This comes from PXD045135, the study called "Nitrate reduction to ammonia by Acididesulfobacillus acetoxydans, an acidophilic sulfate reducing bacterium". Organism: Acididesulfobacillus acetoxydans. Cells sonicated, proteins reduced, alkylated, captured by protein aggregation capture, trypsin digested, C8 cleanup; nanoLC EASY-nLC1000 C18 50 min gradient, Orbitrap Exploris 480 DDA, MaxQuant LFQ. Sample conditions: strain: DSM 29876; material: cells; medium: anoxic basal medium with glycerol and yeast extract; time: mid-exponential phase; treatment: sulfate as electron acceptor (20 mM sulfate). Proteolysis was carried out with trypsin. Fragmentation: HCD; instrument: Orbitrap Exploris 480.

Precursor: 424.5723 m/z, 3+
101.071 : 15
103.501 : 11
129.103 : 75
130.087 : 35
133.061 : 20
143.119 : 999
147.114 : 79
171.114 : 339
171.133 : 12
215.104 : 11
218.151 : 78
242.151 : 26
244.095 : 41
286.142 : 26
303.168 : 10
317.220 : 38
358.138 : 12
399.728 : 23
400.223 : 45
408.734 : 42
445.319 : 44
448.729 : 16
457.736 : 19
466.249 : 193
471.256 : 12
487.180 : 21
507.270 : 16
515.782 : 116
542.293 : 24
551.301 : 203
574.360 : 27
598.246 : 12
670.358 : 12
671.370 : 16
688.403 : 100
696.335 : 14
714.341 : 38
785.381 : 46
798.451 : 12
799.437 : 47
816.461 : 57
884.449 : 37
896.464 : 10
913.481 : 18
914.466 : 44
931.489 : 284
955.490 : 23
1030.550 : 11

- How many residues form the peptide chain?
  Its length is 12 residues.

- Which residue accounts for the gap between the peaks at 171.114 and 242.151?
  Taking the difference yields 71.037, in agreement with alanine (A), residue mass 71.037.

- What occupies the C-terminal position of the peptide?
  Lysine [K].

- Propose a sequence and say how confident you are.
  AVAVDQNEKVAK - almost certain, 99%

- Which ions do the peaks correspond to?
  143.119 → a2
171.114 → b2
931.489 → y8
551.301 → y10++
466.249 → y8++
515.782 → y9++
688.403 → y6
147.114 → y1
218.151 → y2
129.103 → y1-H2O
816.461 → y7
799.437 → y7-NH3
400.223 → y7-NH3++
445.319 → y4
914.466 → y8-NH3
408.734 → y7++
244.095 → internal-DQ
317.220 → y3
130.087 → y1-NH3
574.360 → y5
286.142 → internal-AVD
242.151 → b3
542.293 → y10-H2O++
955.490 → b9
399.728 → y7-H2O++
487.180 → internal-DQNE
457.736 → y8-NH3++
913.481 → y8-H2O
671.370 → y6-NH3
507.270 → y9-NH3++
101.071 → immonium Q
471.256 → internal-NEKV
358.138 → internal-DQN
798.451 → y7-H2O
215.104 → internal-VD
1030.550 → y9

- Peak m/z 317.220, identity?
  Identity of m/z 317.220: y3 - the last 3 residues (VAK), charge 1+.

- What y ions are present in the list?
  y1, y2, y3, y4, y5, y6, y7, y8, y9 and y10.